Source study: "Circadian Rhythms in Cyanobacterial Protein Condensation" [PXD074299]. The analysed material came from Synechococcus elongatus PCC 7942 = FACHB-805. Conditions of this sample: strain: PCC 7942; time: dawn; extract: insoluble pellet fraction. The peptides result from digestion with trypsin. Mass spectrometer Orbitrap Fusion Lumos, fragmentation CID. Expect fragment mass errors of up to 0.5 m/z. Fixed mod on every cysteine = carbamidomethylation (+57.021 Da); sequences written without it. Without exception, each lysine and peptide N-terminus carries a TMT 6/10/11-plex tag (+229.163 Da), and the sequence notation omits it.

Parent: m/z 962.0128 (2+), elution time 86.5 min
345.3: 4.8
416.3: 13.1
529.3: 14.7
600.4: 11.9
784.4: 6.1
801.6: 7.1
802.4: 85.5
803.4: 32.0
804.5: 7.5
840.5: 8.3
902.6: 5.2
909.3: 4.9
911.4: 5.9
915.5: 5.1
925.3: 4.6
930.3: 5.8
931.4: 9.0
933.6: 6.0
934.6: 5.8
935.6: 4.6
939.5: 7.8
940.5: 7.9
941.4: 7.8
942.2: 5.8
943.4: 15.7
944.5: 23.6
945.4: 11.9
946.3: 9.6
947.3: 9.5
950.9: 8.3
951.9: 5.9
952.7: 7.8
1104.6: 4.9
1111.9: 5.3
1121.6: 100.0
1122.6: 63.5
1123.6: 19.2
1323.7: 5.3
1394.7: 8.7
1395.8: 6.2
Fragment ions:
345.3 b1
416.3 b2
529.3 b3
600.4 b4
784.4 b6-H2O
802.4 b6
803.4 b6 iso1
840.5 y7
911.4 y8
1104.6 y10-NH3
1121.6 y10
1122.6 y10 iso1
1323.7 y12
1394.7 y13
1395.8 y13 iso1
Putative peptide: DAIASDPLAGLQGFYR, probability 0.90
Elemental formula: C84[13C]4H136N21[15N]O26; Explained intensity: 64%; Bond coverage: 7 of 15; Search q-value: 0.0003; Precursor neutral mass: 1922.011 Da